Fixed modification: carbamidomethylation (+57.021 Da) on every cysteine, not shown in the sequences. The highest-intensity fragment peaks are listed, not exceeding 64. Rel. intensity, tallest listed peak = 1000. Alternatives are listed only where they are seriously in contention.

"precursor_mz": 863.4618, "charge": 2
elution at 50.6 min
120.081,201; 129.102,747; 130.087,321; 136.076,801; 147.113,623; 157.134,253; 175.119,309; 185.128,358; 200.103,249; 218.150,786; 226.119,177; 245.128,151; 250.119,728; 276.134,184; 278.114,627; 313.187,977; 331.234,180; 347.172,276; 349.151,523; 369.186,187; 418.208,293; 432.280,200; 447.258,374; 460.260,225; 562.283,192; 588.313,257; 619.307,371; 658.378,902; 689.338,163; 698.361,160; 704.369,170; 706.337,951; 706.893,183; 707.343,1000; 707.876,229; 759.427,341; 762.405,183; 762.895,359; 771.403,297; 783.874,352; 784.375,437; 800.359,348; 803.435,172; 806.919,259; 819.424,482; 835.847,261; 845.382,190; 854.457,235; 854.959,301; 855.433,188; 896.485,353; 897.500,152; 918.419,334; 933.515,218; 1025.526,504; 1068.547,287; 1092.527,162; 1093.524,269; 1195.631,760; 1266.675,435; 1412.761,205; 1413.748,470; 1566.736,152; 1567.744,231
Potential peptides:
  IAQFAGIEHTPETIAK (very high, 99%)
PTMs: none | Calculated monoisotopic mass: 1724.9097 Da | Error: -0.4 ppm | Explained intensity: 51% | Cleavages seen: 14 of 15 | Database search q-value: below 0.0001 | Taxon: Ectocarpus siliculosus | Measured neutral mass: 1724.909 Da
Peak assignments: 313.187 b3; 658.378 y6; 218.150 y2; 1195.631 y11; 129.102 y1-H2O; 147.113 y1; 1025.526 y9; 1413.748 y13; 1266.675 y12; 762.895 y14-NH3(2+); 185.128 b2; 896.485 y8; 759.427 y7; 130.087 y1-NH3; 854.959 precursor-H2O(2+)+i; 771.403 y14(2+); 418.208 int. AQFA; 1068.547 b10; 347.172 int. AQF; 806.919 y15(2+); 588.313 b6; 157.134 a2; 200.103 int. AQ; 854.457 precursor-H2O(2+); 460.260 b4; 120.081 imm F; 432.280 y4; 276.134 int. QF; 331.234 y3; 689.338 b13-H2O(2+)

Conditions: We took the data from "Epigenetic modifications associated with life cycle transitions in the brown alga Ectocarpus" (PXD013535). The sample was prepared from Ectocarpus siliculosus. Enzyme: trypsin. How were the spectra acquired? On Q Exactive HF-X, using HCD.